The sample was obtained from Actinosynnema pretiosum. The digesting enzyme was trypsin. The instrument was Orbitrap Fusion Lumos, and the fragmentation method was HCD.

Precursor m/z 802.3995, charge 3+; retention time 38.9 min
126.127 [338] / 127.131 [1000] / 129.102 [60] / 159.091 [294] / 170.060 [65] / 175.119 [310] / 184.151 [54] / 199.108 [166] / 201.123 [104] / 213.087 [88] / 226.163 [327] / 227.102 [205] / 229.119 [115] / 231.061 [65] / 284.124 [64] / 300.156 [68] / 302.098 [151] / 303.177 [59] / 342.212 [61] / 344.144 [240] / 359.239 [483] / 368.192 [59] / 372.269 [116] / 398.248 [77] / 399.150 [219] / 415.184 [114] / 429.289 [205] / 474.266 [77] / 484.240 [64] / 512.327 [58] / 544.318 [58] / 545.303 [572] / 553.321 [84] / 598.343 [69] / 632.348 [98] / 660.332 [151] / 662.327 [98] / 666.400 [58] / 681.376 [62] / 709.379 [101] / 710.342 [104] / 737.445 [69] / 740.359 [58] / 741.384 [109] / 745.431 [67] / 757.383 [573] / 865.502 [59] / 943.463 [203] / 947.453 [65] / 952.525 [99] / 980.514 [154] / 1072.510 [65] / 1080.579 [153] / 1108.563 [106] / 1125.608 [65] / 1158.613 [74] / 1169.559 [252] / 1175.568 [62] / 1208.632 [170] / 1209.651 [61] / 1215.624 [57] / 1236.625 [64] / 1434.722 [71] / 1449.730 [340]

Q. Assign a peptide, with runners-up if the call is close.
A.
- LDDALGRPAAQQPEWPDADLAR, 99%

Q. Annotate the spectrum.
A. imm W 159.091 | y1 175.119 | int(PE-CO) 199.108 | a2 201.123 | int(PD) 213.087 | int(PE) 227.102 | b2 229.119 | int(DD) 231.061 | int(PDA) 284.124 | int(DAL) 300.156 | int(DDA) 302.098 | y3-NH3 342.212 | b3 344.144 | y3 359.239 | int(PAAQ) 368.192 | int(ALGR) 398.248 | int(PDAD) 399.150 | b4 415.184 | y4 474.266 | y5 545.303 | y6 660.332 | y7-NH3 740.359 | b7 741.384 | y7 757.383 | y8 943.463 | a10 952.525 | b10 980.514 | y9 1072.510 | a11 1080.579 | b11 1108.563 | y10 1169.559 | a12 1208.632 | b12 1236.625

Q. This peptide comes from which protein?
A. Phospho-2-dehydro-3-deoxyheptonate aldolase (KCV87_13470, A0AA45R6E7), residues 26 to 47.

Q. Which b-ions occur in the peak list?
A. b2, b3, b4, b7, b10, b11 and b12.

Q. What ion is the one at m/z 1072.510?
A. For m/z 1072.510, the assignment is y9: the last 9 residues (EWPDADLAR), charge 1+.